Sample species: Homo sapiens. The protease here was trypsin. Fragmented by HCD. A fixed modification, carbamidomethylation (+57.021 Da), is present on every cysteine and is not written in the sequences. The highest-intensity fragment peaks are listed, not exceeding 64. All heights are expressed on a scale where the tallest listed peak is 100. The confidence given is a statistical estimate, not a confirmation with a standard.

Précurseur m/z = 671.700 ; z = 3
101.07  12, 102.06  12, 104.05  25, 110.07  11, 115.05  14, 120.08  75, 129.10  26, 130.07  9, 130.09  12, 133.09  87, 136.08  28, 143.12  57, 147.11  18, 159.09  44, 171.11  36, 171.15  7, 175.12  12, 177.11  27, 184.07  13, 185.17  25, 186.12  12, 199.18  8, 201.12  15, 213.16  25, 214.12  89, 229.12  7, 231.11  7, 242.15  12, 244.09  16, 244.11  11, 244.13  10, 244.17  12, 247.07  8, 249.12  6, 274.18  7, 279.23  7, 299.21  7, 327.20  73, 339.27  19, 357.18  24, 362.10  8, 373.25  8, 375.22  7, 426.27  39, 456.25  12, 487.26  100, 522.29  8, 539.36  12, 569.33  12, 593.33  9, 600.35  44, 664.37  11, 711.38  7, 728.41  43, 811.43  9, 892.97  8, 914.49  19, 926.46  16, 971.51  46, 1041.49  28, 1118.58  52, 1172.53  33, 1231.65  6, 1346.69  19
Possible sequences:
1. (carb)-AVIVIQDIFGWQLPNTR, very high, 99%
Formula: C93H145N25O25
Backbone bonds with an ion: 14 of 16
Protein: Carboxymethylenebutenolidase homolog (CMBL, Q96DG6)
Stretches of unproven order: P14-T16
Peaks accounted for:
m/z 175.12: y1 +R
m/z 487.26: y4 +PNT
m/z 244.13: y4++
m/z 600.35: y5 +L
m/z 728.41: y6 +Q
m/z 914.49: y7 +W
m/z 971.51: y8 +G
m/z 1118.58: y9 +F
m/z 1231.65: y10 +I
m/z 1346.69: y11 +D
m/z 115.05: b1 +(carb)-A
m/z 214.12: b2 +V
m/z 327.20: b3 +I
m/z 426.27: b4 +V
m/z 539.36: b5 +I
m/z 711.38: y6-NH3
m/z 186.12: a2
m/z 299.21: a3
m/z 185.17: internal-VI-CO
m/z 201.12: internal-DI-CO
m/z 213.16: internal-VI
m/z 229.12: internal-DI
m/z 242.15: internal-IQ
m/z 244.09: internal-QD
m/z 244.11: internal-GW
m/z 357.18: internal-IQD
m/z 456.25: internal-VIQD
m/z 101.07: Imm-Q
m/z 120.08: Imm-F
m/z 159.09: Imm-W